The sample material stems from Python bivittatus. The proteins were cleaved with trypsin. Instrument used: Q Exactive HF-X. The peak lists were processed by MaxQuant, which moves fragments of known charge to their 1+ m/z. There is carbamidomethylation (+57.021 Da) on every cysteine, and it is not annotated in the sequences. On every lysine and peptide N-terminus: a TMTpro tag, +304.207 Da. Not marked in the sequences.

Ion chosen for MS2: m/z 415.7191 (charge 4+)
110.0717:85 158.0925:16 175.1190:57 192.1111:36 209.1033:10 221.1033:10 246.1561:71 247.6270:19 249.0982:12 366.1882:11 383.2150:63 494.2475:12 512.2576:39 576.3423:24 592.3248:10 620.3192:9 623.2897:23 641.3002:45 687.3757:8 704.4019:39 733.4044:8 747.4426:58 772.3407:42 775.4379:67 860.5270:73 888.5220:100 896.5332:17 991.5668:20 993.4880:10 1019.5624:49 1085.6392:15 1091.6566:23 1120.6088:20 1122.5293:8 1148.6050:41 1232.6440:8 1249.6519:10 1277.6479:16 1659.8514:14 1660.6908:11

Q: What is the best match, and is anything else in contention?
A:
* RDQALMEEHAR (prob. 99%)

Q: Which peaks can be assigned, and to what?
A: 110.0717 Imm-H, 158.0925 y1-NH3, 175.1190 y1, 192.1111 y3 2+, 209.1033 internal HA, 246.1561 y2, 247.6270 y4-H2O 2+, 366.1882 y3-NH3, 383.2150 y3, 494.2475 y4-H2O, 512.2576 y4, 576.3423 b2, 623.2897 y5-H2O, 641.3002 y5, 687.3757 b3-NH3, 704.4019 b3, 747.4426 a4, 772.3407 y6, 775.4379 b4, 860.5270 a5, 888.5220 b5, 991.5668 a6, 1019.5624 b6, 1120.6088 a7, 1148.6050 b7, 1249.6519 a8, 1277.6479 b8, 1659.8514 parent

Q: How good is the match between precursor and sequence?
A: The error is -0.6 ppm, given a calculated m/z of 415.7194.

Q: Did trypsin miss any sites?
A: Uncut after R1; total 1.

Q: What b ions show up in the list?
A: b2, b3, b4, b5, b6, b7 and b8.

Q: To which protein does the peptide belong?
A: Alpha-actinin-1 isoform X4 (ACTN1, A0A9F2QB36), residues 614 to 624.